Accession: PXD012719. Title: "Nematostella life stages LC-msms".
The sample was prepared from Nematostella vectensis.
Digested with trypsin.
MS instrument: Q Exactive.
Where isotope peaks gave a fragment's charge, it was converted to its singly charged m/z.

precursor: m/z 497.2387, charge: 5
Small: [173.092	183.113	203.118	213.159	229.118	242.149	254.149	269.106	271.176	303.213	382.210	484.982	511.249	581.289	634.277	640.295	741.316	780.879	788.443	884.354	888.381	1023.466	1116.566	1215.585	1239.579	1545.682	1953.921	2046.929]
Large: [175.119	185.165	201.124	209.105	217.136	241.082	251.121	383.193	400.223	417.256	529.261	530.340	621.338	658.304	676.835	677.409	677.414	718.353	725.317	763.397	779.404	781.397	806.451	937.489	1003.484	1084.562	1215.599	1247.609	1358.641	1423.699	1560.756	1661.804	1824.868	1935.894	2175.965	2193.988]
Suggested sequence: KAAEEEYTHAHMFMEFLNKR (99%)
Monoisotopic mass: 2481.1569 Da | Mass error: +0.1 ppm | Backbone bonds with an ion: 17 of 19 | Protein match: Ferritin (NEMVEDRAFT_v1g208427, A7S8I5) | Protein positions: 130-149 | Precursor neutral mass: 2481.157 Da | Residues the ladder does not order: K1-A3
Assignments:
m/z 175.119: y1
m/z 183.113: b2-17
m/z 209.105: internal HA
m/z 254.149: b3-17
m/z 269.106: internal HM
m/z 271.176: b3
m/z 303.213: y2
m/z 382.210: b4-18
m/z 383.193: b4-17
m/z 400.223: b4
m/z 417.256: y3
m/z 511.249: b5-18
m/z 529.261: b5
m/z 530.340: y4
m/z 640.295: b6-18
m/z 658.304: b6
m/z 676.835: y10^2
m/z 677.409: y5
m/z 780.879: y12^2
m/z 788.443: y6-18
m/z 806.451: y6
m/z 937.489: y7
m/z 1084.562: y8
m/z 1215.599: y9
m/z 1423.699: y11
m/z 1545.682: b13
m/z 1560.756: y12
m/z 1661.804: y13
m/z 1824.868: y14
m/z 1935.894: y15-18
m/z 1953.921: y15
m/z 2193.988: y17-18